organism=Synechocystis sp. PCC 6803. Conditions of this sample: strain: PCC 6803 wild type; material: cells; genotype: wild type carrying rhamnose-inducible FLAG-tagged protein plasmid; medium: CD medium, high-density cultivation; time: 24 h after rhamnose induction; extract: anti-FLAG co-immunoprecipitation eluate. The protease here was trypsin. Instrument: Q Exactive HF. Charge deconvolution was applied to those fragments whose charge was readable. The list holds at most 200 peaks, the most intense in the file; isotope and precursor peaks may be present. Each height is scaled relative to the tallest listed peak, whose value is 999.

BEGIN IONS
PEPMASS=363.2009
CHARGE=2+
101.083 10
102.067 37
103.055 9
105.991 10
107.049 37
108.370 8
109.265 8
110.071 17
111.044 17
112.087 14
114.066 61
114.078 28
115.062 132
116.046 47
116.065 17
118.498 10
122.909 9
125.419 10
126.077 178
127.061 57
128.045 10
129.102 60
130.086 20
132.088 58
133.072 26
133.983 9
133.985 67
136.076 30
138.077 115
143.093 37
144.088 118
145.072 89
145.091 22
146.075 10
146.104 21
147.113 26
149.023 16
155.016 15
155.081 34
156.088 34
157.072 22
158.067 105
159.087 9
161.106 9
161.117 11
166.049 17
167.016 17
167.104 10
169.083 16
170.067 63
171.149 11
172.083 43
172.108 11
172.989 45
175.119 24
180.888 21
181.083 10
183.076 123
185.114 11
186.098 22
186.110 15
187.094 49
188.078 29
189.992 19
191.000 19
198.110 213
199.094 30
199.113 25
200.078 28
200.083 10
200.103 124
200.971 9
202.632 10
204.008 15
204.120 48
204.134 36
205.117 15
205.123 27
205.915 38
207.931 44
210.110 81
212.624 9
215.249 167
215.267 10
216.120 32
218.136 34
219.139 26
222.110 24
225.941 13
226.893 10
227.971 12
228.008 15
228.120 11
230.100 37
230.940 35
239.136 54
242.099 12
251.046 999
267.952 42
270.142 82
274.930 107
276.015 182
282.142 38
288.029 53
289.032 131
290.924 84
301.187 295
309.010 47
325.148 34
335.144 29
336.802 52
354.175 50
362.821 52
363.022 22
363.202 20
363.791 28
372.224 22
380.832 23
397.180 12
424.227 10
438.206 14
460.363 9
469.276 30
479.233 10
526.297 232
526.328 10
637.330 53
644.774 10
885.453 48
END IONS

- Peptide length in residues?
  8 residues in total.

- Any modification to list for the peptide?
  No reportable modification.

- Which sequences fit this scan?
  AQGPAPGK
Confidence: very high

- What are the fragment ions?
  129.10 (y1-H2O+), 130.09 (y1-NH3+), 147.11 (y1+), 172.11 (a2+), 183.08 (b2-NH3+), 200.10 (b2+), 204.13 (y2+), 301.19 (y3+), 354.18 (b4+), 363.20 (prec++), 372.22 (y4+), 469.28 (y5+), 526.30 (y6+), 637.33 (y7-NH3+)

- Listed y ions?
  y1, y2, y3, y4, y5 and y6.

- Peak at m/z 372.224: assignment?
  What appears at m/z 372.224 is y4+, namely the last 4 residues (APGK), charge 1+.

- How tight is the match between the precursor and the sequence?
  Error +0.6 ppm vs. calculated m/z 363.2007.

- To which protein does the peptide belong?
  Ssl2245 protein (ssl2245, P73489), residues 50 to 57.